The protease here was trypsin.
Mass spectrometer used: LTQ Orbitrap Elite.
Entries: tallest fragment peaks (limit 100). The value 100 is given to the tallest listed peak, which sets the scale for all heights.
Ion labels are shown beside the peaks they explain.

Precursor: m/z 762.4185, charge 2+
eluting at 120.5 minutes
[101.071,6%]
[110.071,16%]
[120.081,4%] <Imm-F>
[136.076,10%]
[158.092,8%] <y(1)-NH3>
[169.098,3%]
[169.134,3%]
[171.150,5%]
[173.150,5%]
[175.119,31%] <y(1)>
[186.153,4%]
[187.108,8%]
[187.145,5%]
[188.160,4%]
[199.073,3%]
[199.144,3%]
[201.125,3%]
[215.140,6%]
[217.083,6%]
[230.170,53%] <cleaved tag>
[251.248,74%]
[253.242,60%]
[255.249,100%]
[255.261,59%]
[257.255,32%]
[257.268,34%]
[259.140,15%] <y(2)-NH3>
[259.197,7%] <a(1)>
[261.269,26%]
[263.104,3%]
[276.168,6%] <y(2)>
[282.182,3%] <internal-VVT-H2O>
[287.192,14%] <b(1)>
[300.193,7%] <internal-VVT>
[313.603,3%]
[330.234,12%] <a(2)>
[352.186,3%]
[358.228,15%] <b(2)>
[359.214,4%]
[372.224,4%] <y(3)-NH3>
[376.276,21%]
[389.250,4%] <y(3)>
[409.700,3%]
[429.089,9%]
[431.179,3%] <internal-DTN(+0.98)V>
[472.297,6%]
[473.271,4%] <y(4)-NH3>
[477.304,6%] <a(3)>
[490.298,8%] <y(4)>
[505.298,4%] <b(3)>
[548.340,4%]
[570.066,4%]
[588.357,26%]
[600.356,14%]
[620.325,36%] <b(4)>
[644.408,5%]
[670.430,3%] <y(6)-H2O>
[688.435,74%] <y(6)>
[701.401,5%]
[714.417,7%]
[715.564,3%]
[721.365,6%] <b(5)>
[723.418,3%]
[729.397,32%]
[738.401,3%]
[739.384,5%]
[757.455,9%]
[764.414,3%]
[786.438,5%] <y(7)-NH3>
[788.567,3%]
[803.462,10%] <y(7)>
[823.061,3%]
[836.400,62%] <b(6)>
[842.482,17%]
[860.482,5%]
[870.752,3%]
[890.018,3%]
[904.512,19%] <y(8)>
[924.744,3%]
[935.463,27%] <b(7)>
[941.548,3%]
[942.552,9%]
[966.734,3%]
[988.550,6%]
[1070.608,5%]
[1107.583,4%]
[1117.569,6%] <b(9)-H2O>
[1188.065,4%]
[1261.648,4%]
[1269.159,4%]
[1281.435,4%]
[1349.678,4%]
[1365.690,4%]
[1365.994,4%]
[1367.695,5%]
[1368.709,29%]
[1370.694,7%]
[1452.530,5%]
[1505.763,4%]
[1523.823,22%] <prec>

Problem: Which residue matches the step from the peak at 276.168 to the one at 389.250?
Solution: With a residue mass of 113.084, leucine or isoleucine (L/I) matches the gap of 113.082.

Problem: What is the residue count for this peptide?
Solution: Residues: 12.

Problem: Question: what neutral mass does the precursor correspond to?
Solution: With 1.00728 as the proton mass, (m/z − 1.00728) × 2 = 1522.822 Da.

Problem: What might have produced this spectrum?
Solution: (+229.16)-GAFDTN(+0.98)VVTLTR
Confidence in the match: secure
Lower-ranked matches: none close

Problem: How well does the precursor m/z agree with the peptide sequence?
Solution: Calc. m/z 762.4170, error +2.0 ppm.

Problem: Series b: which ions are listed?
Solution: b1, b2, b3, b4, b5, b6 and b7.